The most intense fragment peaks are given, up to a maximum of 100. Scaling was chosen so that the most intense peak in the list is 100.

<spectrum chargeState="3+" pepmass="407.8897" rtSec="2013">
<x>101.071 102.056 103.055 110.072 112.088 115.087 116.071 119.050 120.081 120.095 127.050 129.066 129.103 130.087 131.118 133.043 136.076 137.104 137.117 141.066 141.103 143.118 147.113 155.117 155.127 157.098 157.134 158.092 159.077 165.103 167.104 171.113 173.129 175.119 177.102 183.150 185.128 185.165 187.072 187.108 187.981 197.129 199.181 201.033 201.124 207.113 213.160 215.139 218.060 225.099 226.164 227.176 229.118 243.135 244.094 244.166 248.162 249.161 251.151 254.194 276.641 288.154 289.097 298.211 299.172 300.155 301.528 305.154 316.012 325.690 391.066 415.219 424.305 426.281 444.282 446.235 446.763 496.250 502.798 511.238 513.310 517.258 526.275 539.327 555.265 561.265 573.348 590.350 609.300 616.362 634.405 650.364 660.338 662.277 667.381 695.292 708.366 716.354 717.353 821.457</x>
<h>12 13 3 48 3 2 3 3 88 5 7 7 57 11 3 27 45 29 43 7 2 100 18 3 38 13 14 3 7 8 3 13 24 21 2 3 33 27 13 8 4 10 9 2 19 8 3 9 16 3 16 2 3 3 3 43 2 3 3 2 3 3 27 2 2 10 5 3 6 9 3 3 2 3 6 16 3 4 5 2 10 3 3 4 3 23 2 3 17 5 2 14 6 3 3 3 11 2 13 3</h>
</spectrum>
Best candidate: GLC(cam)GAIHSSIAK(+8)
Est. probability: 70%
Competing matches: another sequence or form (confidence 30%)
Assigned peaks:
  110.072 Imm-H
  133.043 Imm-C(cam)
  137.117 y1-H2O
  143.118 a2
  155.127 y1
  171.113 b2
  226.164 y2
  288.154 int. SSI
  289.097 int. C(cam)GA
  325.690 y6++
  426.281 y4
  513.310 y5
  526.275 y10++

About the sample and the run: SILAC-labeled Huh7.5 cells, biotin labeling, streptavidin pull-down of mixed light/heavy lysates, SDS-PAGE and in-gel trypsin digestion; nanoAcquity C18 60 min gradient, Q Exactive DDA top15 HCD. The proteins had been digested by trypsin. Which instrument and fragmentation? Q Exactive and HCD.